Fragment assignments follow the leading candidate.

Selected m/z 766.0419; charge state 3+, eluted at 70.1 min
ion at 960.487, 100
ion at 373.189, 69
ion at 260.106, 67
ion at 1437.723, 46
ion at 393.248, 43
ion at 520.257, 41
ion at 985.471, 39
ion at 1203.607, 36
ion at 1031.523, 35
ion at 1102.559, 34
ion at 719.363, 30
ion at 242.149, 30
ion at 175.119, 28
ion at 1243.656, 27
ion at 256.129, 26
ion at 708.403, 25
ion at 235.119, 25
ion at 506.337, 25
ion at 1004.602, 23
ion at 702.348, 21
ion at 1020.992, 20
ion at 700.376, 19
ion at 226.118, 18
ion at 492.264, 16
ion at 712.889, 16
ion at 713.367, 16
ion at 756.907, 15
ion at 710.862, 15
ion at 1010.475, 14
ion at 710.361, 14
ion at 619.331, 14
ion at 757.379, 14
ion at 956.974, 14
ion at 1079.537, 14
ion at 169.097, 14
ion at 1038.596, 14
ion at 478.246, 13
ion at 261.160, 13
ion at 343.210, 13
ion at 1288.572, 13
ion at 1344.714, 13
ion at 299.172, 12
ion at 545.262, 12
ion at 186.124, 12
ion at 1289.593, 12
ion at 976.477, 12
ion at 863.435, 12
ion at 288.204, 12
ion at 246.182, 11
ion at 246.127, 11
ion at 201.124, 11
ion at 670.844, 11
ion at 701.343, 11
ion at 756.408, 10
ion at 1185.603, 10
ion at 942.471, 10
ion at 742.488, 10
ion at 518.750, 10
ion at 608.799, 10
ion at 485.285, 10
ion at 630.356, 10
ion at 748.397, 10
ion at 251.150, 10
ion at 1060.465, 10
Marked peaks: {"175.119": "y1", "343.210": "y3", "485.285": "y5", "700.376": "y7", "863.435": "y8", "960.487": "y9", "1031.523": "y10", "1102.559": "y11", "1203.607": "y12", "670.844": "y13 2+", "1437.723": "y14", "719.363": "y14 2+", "956.974": "y19 2+", "985.471": "y20 2+", "1020.992": "y21 2+", "256.129": "b3", "942.471": "y9-H2O", "1185.603": "y12-H2O", "710.361": "y14-H2O 2+", "710.862": "y14-NH3 2+", "976.477": "y20-H2O 2+", "169.097": "internal PA", "226.118": "internal GPA", "235.119": "internal PH"}
Candidate sequences:
1. TGPAGGFQ[Deamidated]AAPHTAAPYSQAAPAR (90%)
Mods: deamidation on Q8
Chemical formula: C101H150N30O32
Share of listed intensity explained: 44%
Backbone bonds with an ion: 14 of 23
Source protein: Rabphilin-3A (Rph3a, P47708)
Protein's organism: Mus musculus
Neutral mass: 2295.104 Da
Residues whose order the peaks leave open: T1-P3, G6-A10, S18-Q19, P22-A23

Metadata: The sample originates from Mus musculus. Experimental condition: genotype: wild type. Cleaved with trypsin. MS2 spectra: HCD, acquired on Q Exactive Plus.